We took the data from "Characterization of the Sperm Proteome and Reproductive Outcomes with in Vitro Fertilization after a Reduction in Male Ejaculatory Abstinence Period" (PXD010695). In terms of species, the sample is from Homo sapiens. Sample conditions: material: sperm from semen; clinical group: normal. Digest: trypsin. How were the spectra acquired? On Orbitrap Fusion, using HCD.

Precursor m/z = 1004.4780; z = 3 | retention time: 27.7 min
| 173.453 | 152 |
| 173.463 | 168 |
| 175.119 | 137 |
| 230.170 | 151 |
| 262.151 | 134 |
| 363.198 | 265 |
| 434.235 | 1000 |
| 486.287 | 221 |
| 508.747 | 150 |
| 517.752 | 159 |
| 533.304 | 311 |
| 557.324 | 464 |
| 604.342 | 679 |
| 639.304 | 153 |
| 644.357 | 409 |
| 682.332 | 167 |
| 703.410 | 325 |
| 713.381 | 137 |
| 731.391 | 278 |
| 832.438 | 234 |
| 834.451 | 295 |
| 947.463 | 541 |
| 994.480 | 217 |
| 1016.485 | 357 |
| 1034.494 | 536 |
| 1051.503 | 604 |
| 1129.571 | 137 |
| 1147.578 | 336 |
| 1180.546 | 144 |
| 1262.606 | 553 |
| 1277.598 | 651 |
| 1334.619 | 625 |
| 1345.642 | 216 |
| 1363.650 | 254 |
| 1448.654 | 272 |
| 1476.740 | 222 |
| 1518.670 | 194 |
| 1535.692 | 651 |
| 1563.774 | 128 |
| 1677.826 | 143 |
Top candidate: (tmt)-GAGAASSTDSLDTLSNGPEGC(cam)MVAVATSR - almost certain
Mods: a TMT 6/10/11-plex tag on the N-terminus and carbamidomethylation on C21
Formula: C118[13C]4H204N35[15N]O48S2
Calculated monoisotopic mass: 3010.4175 Da
Error: -1.8 ppm
Explained intensity: 94%
Cleavages seen: 25 of 28
Protein match: Neurofilament heavy polypeptide (NEFH, P12036)
Location: 67-95
Species: Homo sapiens
Observed mass: 3010.412 Da
Fragment assignments: 434.235 (y4), 604.342 (y6), 1277.598 (y12), 1535.692 (y15), 1334.619 (y13), 1051.503 (y10), 1262.606 (b12), 947.463 (b9), 1034.494 (b10), 557.324 (b5), 644.357 (b6), 1016.485 (b10-H2O), 1147.578 (b11), 703.410 (y7), 533.304 (y5), 834.451 (y8), 731.391 (b7), 1448.654 (y14), 363.198 (y3), 1363.650 (b13), 832.438 (b8), 1476.740 (b14), 486.287 (b4), 994.480 (y9), 1345.642 (b13-H2O), 1518.670 (y15-NH3), 639.304 (y12²⁺), 230.170 (cleaved tag), 1180.546 (y11), 1677.826 (b16), 1129.571 (b11-H2O), 175.119 (y1), 713.381 (b7-H2O), 262.151 (y2), 1563.774 (b15)